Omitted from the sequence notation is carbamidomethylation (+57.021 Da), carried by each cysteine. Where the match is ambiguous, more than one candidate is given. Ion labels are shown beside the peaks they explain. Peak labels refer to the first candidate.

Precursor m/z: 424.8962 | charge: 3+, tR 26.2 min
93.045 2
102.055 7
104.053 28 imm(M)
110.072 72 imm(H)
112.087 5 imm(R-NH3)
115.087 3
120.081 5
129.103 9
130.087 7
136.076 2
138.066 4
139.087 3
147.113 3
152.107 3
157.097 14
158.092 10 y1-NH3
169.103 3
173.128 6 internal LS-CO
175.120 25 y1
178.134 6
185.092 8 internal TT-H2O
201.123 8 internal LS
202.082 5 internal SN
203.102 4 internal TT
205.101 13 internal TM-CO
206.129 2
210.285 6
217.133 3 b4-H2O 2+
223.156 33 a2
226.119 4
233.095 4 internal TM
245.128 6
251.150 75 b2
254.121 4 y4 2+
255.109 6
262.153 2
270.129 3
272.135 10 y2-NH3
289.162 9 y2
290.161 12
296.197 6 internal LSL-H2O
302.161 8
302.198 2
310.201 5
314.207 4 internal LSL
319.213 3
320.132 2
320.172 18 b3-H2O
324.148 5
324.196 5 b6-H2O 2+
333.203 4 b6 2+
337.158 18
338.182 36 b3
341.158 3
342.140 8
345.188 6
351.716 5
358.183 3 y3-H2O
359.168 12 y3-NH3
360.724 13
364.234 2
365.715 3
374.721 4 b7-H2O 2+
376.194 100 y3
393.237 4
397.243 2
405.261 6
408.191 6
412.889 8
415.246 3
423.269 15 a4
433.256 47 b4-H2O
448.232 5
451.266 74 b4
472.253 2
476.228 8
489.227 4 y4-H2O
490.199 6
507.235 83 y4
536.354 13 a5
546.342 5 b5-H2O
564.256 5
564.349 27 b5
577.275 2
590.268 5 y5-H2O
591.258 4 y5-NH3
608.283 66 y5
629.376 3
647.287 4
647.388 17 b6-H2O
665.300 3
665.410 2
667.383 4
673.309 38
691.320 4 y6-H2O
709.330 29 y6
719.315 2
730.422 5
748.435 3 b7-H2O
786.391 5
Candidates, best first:
  HLSLLTTMSNR 99%
PTMs: none | Elemental formula: C53H93N17O17S | Matched intensity: 74% | Bonds covered: 9 of 10 | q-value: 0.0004 | Order taken from the database: H1-L2

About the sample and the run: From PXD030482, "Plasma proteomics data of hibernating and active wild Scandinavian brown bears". This sample is of Ursus arctos arctos origin. Sample conditions: material: blood plasma (EDTA); extract: 50K MWCO filter permeate. Proteolysis: trypsin. Acquisition details: instrument Q Exactive HF, fragmentation HCD.